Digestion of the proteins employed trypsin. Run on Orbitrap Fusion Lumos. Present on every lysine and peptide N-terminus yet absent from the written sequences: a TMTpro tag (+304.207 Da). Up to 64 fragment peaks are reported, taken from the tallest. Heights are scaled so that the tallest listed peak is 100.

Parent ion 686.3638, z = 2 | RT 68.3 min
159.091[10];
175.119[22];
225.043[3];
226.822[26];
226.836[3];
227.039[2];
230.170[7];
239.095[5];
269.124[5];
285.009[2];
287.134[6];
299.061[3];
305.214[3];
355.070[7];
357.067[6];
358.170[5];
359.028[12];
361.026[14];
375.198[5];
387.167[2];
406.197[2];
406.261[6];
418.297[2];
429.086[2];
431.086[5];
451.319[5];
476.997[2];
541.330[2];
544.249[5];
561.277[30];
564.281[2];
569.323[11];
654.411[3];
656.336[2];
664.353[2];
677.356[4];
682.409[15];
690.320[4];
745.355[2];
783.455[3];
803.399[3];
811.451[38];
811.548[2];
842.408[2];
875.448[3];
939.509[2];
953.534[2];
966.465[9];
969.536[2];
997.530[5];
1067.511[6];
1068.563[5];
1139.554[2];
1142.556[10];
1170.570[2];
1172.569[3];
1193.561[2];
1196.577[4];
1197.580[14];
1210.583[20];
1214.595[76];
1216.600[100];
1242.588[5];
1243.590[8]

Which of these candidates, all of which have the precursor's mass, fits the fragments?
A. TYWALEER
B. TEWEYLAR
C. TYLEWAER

Answer: C
Matched b and y ions stand at 7 for A, 3 for B and 12 for C.

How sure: 0.99
Interpreted peaks: {"y1": 175.119, "y3": 375.198, "y4": 561.277, "y5": 690.320, "y6": 803.399, "y7": 966.465, "b1": 406.261, "b2": 569.323, "b3": 682.409, "b4": 811.451, "b5": 997.530, "b6": 1068.563, "y2-17": 287.134, "y3-17": 358.170, "y4-17": 544.249, "a2": 541.330, "a3": 654.411, "a4": 783.455, "a5": 969.536, "precursor-18^2": 677.356, "int. EWA": 387.167, "int. YLE": 406.197, "Imm-W": 159.091, "intact tag": 305.214}